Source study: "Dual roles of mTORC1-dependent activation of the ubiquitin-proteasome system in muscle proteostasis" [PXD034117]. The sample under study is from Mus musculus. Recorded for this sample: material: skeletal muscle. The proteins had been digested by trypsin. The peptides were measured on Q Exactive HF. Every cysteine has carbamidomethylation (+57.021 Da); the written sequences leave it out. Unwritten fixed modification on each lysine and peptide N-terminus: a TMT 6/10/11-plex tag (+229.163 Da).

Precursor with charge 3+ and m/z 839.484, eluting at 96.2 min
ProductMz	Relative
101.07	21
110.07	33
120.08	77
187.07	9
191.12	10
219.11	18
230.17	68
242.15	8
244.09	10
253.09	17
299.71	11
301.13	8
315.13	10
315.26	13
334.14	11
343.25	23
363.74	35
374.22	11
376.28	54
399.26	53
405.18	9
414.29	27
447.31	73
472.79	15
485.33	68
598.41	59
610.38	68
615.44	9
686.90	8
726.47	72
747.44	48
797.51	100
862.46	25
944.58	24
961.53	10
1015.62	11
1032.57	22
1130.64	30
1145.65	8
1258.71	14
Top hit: IAALQAFADQLIAVDHYAK - firm
Calculated monoisotopic mass: 2515.4204 Da
Explained intensity: 89%
Bonds covered: 18 of 18
Species: Mus musculus
Measured neutral mass: 2515.430 Da
Fragment ions:
mz,ion
101.07,imm Q
110.07,imm H
120.08,imm F
187.07,int(AD)
191.12,int(AF-CO)
219.11,int(AF)
230.17,tag ion
242.15,int(LQ)
244.09,int(DQ)
253.09,int(DH)
301.13,int(HY)
315.13,int(ADQ)
315.26,a1
334.14,int(FAD)
343.25,b1
374.22,y4^2
376.28,y1
405.18,int(AFAD)
414.29,b2
447.31,y2
485.33,b3
598.41,b4
610.38,y3
726.47,b5
747.44,y4
797.51,b6
862.46,y5
944.58,b7
961.53,y6
1015.62,b8
1032.57,y7
1130.64,b9
1145.65,y8
1258.71,b10